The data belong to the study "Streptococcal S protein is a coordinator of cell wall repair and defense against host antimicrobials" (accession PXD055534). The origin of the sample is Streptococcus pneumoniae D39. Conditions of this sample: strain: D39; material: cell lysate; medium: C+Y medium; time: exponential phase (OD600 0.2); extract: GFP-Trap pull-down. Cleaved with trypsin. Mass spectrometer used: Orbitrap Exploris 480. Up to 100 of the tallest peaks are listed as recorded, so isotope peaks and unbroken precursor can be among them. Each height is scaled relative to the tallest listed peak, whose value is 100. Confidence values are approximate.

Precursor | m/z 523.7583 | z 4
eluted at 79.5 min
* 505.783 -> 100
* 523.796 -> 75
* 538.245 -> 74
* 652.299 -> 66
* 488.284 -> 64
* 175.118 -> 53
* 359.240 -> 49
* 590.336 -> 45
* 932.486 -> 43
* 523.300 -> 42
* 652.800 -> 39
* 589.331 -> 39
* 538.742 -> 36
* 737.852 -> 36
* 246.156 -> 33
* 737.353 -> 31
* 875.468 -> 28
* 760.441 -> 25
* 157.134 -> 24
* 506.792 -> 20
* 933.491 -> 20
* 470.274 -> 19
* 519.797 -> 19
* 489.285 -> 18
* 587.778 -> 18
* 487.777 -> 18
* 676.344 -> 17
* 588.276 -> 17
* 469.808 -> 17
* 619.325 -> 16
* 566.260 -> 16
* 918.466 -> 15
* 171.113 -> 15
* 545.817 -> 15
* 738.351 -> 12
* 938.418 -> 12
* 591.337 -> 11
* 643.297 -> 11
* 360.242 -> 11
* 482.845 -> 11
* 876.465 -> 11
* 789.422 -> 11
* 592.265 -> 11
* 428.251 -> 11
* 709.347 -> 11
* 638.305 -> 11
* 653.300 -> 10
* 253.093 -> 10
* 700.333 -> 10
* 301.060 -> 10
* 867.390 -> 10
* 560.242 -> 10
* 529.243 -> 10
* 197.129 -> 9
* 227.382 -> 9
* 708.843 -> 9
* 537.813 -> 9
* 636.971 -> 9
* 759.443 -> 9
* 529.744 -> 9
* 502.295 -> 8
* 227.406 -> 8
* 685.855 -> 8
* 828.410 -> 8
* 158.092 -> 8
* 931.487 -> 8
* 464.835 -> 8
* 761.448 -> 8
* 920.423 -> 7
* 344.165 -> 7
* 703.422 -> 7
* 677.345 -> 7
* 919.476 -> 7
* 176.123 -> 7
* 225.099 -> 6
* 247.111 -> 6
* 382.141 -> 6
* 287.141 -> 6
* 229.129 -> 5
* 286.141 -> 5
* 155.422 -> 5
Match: AIDHEVEGSHVEIGMELAR
Reliability: secure, 99%
Elemental formula: C88H142N26O31S
Calculated mass: 2091.0055 Da
Bond coverage: 12 of 18
Source protein: Ribonuclease Y (rny, Q04J36)
Location: 390-408
Precursor neutral mass: 2091.004 Da
Peak labels:
mz,ion
157.134,a(2)
158.092,y(1)-NH3
171.113,int. IG
175.118,y(1)
176.123,y(1) iso1
225.099,int. SH
229.129,y(2)-NH3
246.156,y(2)
253.093,int. DH
286.141,int. VEG
359.240,y(3)
360.242,y(3) iso1
470.274,y(4)-H2O
488.284,y(4)
489.285,y(4) iso1
529.243,b(10)-H2O++
529.744,b(10)-H2O++ iso1
538.245,b(10)++
538.742,b(10)++ iso1
566.260,b(5)
587.778,b(11)++
588.276,b(11)++ iso1
619.325,y(5)
643.297,b(12)-H2O++
652.299,b(12)++
652.800,b(12)++ iso1
653.300,b(12)++ iso2
676.344,y(6)
677.345,y(6) iso1
708.843,b(13)++
709.347,b(13)++ iso1
737.353,b(14)++
737.852,b(14)++ iso1
738.351,b(14)++ iso2
789.422,y(7)
828.410,y(15)++
867.390,b(16)++
918.466,y(8)
919.476,y(8) iso1
920.423,b(9)-H2O
938.418,b(9)